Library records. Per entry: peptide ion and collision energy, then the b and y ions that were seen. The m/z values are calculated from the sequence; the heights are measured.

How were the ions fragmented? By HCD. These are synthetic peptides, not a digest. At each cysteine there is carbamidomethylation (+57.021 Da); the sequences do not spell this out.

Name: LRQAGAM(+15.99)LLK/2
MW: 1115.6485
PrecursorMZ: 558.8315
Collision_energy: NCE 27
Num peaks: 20
147.113 95 y1
260.197 49 y2
270.192 15 b2
299.177 3 b6++
372.695 74 b7++
373.281 15 y3
398.251 5 b3
429.237 82 b8++
469.288 5 b4
485.779 23 b9++
502.289 5 y9++
520.316 3 y4
526.310 8 b5
597.347 15 b6
648.375 8 y6
719.412 5 y7
744.382 56 b7
847.471 21 y8
857.466 100 b8
970.550 95 b9

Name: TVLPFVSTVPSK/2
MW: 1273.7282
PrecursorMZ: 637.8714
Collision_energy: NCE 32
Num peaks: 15
147.113 5 y1
201.123 100 b2
234.145 4 y2
314.207 10 b3
331.198 45 y3
430.266 6 y4
481.271 52 y9++
531.314 5 y5
537.813 14 y10++
618.346 21 y6
717.414 24 y7
744.429 3 b7
864.483 15 y8
961.535 52 y9
1074.619 9 y10

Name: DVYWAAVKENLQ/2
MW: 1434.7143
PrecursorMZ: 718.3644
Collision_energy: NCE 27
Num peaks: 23
147.076 92 y1
215.103 50 b2
260.160 26 y2
374.203 3 y3
378.166 95 b3
503.246 5 y4
529.785 12 y9++
564.245 31 b4
588.788 2 b10++
611.317 11 y10++
631.341 58 y5
635.282 28 b5
645.330 5 b11++
706.320 27 b6
730.409 42 y6
801.446 75 y7
805.388 13 b7
872.484 100 y8
1058.563 37 y9
1062.526 5 b9
1176.568 12 b10
1221.626 5 y10
1289.652 5 b11

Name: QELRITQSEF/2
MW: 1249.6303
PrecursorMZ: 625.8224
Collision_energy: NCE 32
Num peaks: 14
166.086 100 y1
258.108 12 b2
295.129 7 y2
382.161 4 y3
527.294 13 b4
543.283 9 b9++
640.378 7 b5
741.425 20 b6
869.484 34 b7
880.452 8 y7
956.516 32 b8
993.536 24 y8
1085.559 37 b9
1122.579 5 y9